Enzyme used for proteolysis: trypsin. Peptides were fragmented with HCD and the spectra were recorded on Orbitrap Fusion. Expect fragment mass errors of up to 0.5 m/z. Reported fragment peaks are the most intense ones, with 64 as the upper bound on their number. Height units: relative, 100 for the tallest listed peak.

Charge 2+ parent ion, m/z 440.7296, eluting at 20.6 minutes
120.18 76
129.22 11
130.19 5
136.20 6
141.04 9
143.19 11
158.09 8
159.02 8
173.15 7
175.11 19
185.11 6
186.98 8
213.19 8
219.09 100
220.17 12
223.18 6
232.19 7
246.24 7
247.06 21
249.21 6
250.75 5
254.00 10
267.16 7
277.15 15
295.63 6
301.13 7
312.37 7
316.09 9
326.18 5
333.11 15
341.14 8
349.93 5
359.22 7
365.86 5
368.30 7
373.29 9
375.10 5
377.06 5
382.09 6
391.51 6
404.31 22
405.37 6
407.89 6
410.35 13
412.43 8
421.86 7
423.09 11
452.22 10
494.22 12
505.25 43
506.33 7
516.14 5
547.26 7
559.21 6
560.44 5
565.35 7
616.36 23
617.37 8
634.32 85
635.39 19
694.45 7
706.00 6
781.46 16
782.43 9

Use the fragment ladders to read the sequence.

The 2+ precursor ion, m/z 440.7296, has neutral mass 879.445 Da.

From a start of water plus a proton (19.018), the y ions read from the C-terminal end:
y1 175.11: +156.09 = R
y2 232.19: +57.08 = G
y3 333.11: +100.92 = T
y4 404.31: +71.20 = A
y5 505.25: +100.94 = T
y6 634.32: +129.07 = E
y7 781.46: +147.14 = F
Final y -> MH+: 98.99 = V

The matching peptide is VFETATGR; 879.445 Da is its calculated mass.

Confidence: 99%
Ion assignments:
| m/z | ion |
|---|---|
| 120.18 | F immonium |
| 158.09 | y1-NH3 |
| 175.11 | y1 |
| 219.09 | a2 |
| 232.19 | y2 |
| 247.06 | b2 |
| 316.09 | y3-NH3 |
| 333.11 | y3 |
| 404.31 | y4 |
| 405.37 | y4 M+1 |
| 505.25 | y5 |
| 506.33 | y5 M+1 |
| 616.36 | y6-H2O |
| 617.37 | y6-H2O M+1 |
| 634.32 | y6 |
| 635.39 | y6 M+1 |
| 781.46 | y7 |
| 782.43 | y7 M+1 |